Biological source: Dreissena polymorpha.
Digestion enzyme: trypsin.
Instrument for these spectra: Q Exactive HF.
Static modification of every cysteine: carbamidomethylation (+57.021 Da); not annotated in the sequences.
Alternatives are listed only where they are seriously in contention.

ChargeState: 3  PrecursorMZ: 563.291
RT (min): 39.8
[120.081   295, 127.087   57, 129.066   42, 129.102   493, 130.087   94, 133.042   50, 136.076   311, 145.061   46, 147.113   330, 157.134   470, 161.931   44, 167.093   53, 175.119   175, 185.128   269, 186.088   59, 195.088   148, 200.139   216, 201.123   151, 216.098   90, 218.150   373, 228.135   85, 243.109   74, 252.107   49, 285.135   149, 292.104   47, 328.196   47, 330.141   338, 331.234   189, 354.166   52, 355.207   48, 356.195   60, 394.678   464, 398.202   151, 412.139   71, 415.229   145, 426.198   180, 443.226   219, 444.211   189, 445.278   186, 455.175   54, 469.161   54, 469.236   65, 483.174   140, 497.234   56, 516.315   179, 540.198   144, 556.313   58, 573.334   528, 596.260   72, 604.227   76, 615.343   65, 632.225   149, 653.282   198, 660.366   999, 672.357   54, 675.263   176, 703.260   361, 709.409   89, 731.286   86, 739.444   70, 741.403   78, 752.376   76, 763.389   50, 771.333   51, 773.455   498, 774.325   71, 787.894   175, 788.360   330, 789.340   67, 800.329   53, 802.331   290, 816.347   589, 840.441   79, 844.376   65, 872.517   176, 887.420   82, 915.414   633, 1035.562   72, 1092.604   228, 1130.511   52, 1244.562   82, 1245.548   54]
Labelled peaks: 660.366 -> y7, 915.414 -> b8, 816.347 -> b7, 573.334 -> y6, 773.455 -> y8, 129.102 -> y1-H2O, 157.134 -> a2, 218.150 -> y2, 330.141 -> SGAN internal, 147.113 -> y1, 136.076 -> Imm-Y, 185.128 -> b2, 1092.604 -> y11, 200.139 -> y2-H2O, 653.282 -> b6, 331.234 -> y3, 445.278 -> y4, 516.315 -> y5, 872.517 -> y9, 787.894 -> y15++, 201.123 -> y2-NH3, 195.088 -> HG internal, 483.174 -> ACNH internal, 130.087 -> y1-NH3, 216.098 -> SGA internal, 228.135 -> NI internal, 887.420 -> a8, 752.376 -> y14++, 243.109 -> GAN internal, 596.260 -> b5, 412.139 -> CNH internal, 615.343 -> y12++, 356.195 -> GANI internal, 186.088 -> AN internal, 556.313 -> y6-NH3, 672.357 -> y13++, 469.161 -> CNHG internal, 167.093 -> HG-CO internal, 133.042 -> Imm-C(cam), 252.107 -> NH internal, 145.061 -> SG internal, 129.066 -> GA internal
Best hit: IACNHGYVLSGANIAK, almost certain
Elemental formula: C73H118N22O22S | Share of listed intensity explained: 64% | Backbone bonds with an ion: 15 of 15 | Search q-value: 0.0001